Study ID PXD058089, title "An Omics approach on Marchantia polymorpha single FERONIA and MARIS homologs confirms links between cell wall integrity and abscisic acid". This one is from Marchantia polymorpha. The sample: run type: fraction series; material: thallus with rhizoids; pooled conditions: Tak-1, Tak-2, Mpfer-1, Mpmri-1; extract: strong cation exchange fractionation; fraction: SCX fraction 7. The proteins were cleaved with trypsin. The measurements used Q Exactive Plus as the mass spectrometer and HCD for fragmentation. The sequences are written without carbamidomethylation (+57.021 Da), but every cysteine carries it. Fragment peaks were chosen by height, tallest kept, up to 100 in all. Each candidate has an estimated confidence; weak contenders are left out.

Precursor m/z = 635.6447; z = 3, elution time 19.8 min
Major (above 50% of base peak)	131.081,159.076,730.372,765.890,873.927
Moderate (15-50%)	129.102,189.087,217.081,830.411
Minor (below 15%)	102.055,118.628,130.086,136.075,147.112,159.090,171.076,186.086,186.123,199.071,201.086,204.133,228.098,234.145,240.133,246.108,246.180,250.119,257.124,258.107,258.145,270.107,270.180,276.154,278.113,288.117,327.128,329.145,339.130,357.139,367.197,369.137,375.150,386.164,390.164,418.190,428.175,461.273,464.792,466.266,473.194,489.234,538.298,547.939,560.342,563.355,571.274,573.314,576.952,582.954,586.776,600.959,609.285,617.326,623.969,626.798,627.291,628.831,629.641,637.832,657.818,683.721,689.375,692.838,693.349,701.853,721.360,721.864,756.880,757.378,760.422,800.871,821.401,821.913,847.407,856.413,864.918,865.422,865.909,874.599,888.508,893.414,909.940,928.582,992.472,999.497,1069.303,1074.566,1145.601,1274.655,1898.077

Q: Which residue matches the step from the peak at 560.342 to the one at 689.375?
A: The observed gap, 129.033, agrees with the residue mass of glutamate (E), 129.043.

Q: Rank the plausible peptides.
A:
- SASEAGQEAGEKAEVGKEK (prob. 0.99)

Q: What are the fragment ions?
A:
765.89: y15^2
873.93: y17^2
131.08: a2
730.37: y14^2
159.08: b2
830.41: y16^2
217.08: internal-SE
129.10: y1-H2O
189.09: internal-SE-CO
246.11: b3
637.83: y12^2
357.14: b4-H2O
701.85: y13^2
757.38: y15-NH3^2
461.27: y4
629.64: precursor-H2O^3
228.10: b3-H2O
865.42: y17-NH3^2
573.31: y11^2
288.12: internal-ASE
693.35: y13-NH3^2
760.42: y7
199.07: internal-SE-H2O
560.34: y5
821.40: y16-H2O^2
147.11: y1
276.15: y2
864.92: y17-H2O^2
582.95: y17^3
428.18: b5-H2O
1074.57: y10
756.88: y15-H2O^2
270.11: internal-ASE-H2O
375.15: b4
258.15: y2-H2O
888.51: y8
186.12: internal-GK
721.86: y14-NH3^2
102.06: imm. E
201.09: internal-EA
257.12: internal-AGQ
1274.66: y12
130.09: y1-NH3
329.15: internal-QEA
186.09: internal-GQ
721.36: y14-H2O^2
628.83: y12-H2O^2
689.38: y6
386.16: internal-EAGQ
258.11: internal-QE